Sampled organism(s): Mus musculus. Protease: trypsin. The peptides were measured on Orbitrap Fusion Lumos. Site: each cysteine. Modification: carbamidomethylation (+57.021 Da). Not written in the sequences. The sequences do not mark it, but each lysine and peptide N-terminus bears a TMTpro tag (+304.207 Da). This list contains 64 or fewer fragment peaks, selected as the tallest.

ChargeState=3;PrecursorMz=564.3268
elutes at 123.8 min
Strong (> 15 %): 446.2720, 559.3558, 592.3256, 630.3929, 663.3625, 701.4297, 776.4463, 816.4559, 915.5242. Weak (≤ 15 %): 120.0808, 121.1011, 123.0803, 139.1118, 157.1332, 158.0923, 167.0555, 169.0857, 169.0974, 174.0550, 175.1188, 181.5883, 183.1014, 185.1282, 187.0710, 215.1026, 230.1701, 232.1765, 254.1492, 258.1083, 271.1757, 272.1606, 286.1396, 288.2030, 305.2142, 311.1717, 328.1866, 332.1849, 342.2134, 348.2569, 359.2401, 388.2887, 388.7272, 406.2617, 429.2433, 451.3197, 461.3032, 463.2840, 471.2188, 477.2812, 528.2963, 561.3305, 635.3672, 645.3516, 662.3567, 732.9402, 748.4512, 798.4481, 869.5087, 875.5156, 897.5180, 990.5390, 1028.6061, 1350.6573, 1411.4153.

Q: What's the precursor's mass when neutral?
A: 1689.959 Da, obtained as 3 × (m/z − 1.00728).

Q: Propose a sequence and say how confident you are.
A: TGEAIVDAALSALR
Estimated confidence: firm, 99%

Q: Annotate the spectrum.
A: 175.12 (y1); 288.20 (y2); 359.24 (y3); 446.27 (y4); 559.36 (y5); 630.39 (y6); 701.43 (y7); 816.46 (y8); 915.52 (y9); 1028.61 (y10); 406.26 (b1); 463.28 (b2); 592.33 (b3); 663.36 (b4); 776.45 (b5); 875.52 (b6); 990.54 (b7); 158.09 (y1-17); 271.18 (y2-17); 342.21 (y3-17); 429.24 (y4-17); 798.45 (y8-18); 897.52 (y9-18); 645.35 (b4-18); 635.37 (a4); 748.45 (a5); 157.13 (internal AI-28); 185.13 (internal AI); 187.07 (internal GE); 215.10 (internal VD); 254.15 (internal ALS-18); 258.11 (internal GEA); 272.16 (internal ALS); 286.14 (internal VDA); 328.19 (internal IVD); 305.21 (cleaved tag)

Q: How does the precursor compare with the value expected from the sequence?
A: Theory gives m/z 564.3268; the error is then 0.0 ppm.

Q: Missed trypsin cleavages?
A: Zero missed sites.